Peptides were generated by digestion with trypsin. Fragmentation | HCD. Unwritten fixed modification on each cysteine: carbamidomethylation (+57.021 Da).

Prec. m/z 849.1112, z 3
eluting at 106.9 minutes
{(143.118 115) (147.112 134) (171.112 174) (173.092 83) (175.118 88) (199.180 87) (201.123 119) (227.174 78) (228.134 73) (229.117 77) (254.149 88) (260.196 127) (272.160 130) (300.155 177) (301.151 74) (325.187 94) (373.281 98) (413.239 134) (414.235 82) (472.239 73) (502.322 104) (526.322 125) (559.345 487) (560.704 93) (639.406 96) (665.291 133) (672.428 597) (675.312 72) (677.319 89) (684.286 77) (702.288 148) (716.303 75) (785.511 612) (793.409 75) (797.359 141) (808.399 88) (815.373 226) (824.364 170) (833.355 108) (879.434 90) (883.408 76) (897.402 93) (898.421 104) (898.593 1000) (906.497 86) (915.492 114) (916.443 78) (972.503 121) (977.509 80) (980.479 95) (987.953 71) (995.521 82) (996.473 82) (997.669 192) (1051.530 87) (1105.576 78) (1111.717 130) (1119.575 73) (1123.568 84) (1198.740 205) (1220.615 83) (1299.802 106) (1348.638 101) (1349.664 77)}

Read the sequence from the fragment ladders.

The precursor ion (m/z 849.1112, charge 3+) has a neutral mass of 2544.312 Da.

y series (read from the C-terminus; start 19.018, water plus a proton):
y1 147.112: +128.094 = K
y2 260.196: +113.084 = L/I
y3 373.281: +113.085 = L/I
y4 502.322: +129.041 = E
y5 559.345: +57.023 = G
y6 672.428: +113.083 = L/I
y7 785.511: +113.083 = L/I
y8 898.593: +113.082 = L/I
y9 997.669: +99.076 = V
y10 1111.717: +114.048 = N
y11 1198.740: +87.023 = S
Remaining mass between the last y ion and MH+: 1346.58 = unidentified residues

Here is the b series, read from the N-terminus and starting from a proton (1.007):
b2 171.112: +170.105 = maybe A + V, or G + L/I; order not shown
b3 272.160: +101.048 = T
b5 472.239: +200.079 = maybe A + E; order not shown
b7 702.288: +230.049 = perhaps D + D
b8 815.373: +113.085 = L/I

Between the cleavages of b 815.373 and y 1198.740, by the precursor mass: 532.21 = unidentified residues

The steps fix (170.105 Da)T(200.079 Da)(230.049 Da)L(532.21 Da)SNVLLLGELLK, where a mass stands for residues that they leave open. L stands for leucine or isoleucine, which have the same mass.

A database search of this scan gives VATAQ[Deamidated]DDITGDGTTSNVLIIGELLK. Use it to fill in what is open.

- VA: calculated 170.106, observed 170.105
- AQ[Deamidated]: calculated 200.080, observed 200.079
- DD: calculated 230.054, observed 230.049
- TGDGTT: calculated 532.213, observed 532.21
The peptide's calculated mass is 2544.317 Da.

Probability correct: 99%
Annotation:
* 143.12 = a2
* 147.11 = y1
* 171.11 = b2
* 173.09 = int. AT
* 199.18 = int. LI-CO
* 201.12 = int. DI-CO
* 227.17 = int. LI
* 229.12 = int. DI
* 254.15 = b3-H2O
* 260.20 = y2
* 272.16 = b3
* 300.16 = int. IGE
* 301.15 = int. SNV
* 325.19 = b4-H2O
* 373.28 = y3
* 413.24 = int. IIGE
* 414.24 = int. SNVL
* 472.24 = b5
* 502.32 = y4
* 559.35 = y5
* 672.43 = y6
* 684.29 = b7-H2O
* 702.29 = b7
* 785.51 = y7
* 797.36 = b8-H2O
* 815.37 = b8
* 898.42 = b9-H2O
* 898.59 = y8
* 997.67 = y9
* 1111.72 = y10
* 1198.74 = y11